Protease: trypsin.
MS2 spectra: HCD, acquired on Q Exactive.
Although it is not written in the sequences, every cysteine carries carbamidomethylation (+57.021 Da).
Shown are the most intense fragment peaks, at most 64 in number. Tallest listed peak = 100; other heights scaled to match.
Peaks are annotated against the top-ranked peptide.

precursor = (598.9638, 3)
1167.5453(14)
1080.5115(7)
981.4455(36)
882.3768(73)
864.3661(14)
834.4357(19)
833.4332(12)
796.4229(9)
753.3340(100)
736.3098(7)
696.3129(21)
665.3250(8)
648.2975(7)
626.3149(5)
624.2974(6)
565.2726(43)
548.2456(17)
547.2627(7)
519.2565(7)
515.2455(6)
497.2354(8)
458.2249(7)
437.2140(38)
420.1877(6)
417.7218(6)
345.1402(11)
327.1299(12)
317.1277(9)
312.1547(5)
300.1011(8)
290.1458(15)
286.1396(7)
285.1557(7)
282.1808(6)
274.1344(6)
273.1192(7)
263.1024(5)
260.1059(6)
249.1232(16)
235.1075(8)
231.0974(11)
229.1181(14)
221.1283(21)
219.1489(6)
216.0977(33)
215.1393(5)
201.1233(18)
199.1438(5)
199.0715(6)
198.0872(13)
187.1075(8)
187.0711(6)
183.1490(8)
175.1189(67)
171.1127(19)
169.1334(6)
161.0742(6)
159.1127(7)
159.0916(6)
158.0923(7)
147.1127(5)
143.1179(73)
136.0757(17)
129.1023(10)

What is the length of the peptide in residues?
16 residues long.

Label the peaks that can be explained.
143.1179,a2
158.0923,y1-NH3
159.1127,int SV-CO
171.1127,b2
175.1189,y1
187.0711,int EG
187.1075,int SV
198.0872,int NT-H2O
199.1438,int VV
201.1233,int LS
216.0977,int NT
229.1181,int VE
231.0974,int TE
235.1075,int FD-CO
260.1059,int MQ
263.1024,int FD
273.1192,y2-NH3
274.1344,y4-H2O++
285.1557,b3
286.1396,int VEG
290.1458,y2
317.1277,int GMQ
327.1299,int NTE-H2O
345.1402,int NTE
420.1877,y3-NH3
437.2140,y3
458.2249,int INTE
497.2354,b5-H2O
515.2455,b5
547.2627,y4-H2O
548.2456,y4-NH3
565.2726,y4
696.3129,y5
736.3098,y6-NH3
753.3340,y6
796.4229,b8-H2O
864.3661,y7-H2O
882.3768,y7
981.4455,y8
1080.5115,y9
1167.5453,y10

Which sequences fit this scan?
GINTELSVVEGMQFDR (secure, 99%)

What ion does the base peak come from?
Ion y6 is the peak at m/z 753.3340: the last 6 residues (GMQFDR), charge 1+.